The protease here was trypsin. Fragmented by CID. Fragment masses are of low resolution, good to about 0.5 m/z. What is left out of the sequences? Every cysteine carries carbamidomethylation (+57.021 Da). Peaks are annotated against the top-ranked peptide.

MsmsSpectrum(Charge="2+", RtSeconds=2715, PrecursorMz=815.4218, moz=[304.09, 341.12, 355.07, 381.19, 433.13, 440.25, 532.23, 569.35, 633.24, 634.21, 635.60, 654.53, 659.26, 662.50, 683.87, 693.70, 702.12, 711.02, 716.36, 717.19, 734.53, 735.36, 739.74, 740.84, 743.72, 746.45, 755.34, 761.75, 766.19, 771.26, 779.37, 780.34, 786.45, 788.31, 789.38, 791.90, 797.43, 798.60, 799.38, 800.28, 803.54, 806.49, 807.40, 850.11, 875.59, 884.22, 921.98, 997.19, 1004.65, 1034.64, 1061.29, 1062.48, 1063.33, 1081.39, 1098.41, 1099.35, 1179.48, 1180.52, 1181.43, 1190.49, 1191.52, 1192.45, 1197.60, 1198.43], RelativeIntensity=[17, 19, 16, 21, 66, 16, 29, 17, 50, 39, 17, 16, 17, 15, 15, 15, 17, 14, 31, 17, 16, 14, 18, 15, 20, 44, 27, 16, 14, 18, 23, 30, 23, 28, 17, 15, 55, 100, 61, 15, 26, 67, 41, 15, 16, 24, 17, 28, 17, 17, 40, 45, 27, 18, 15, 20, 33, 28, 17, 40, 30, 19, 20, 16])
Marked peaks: 304.09 y2 +ER, 433.13 y3 +E, 532.23 y4 +V, 633.24 y5 +T, 746.45 y6 +L, 1061.29 y9 +GEE, 1190.49 y10 +E, 716.36 y13 2+ +AAV, 341.12 b4, 440.25 b5 +V, 569.35 b6 +E, 755.34 b8 +GE, 1098.41 b11 +ELT, 1197.60 b12 +V, 1179.48 b12-H2O, 806.49 p-H2O 2+, 1180.52 b12-H2O iso1, 1191.52 y10 iso1, 1198.43 b12 iso1
Leading candidate: VVAAVEGEELTVEER 0.99
Formula: C69H116N18O27 | Calculated monoisotopic mass: 1628.8257 Da | Precursor error: +2.0 ppm | Matched intensity: 36% | Measured neutral mass: 1628.829 Da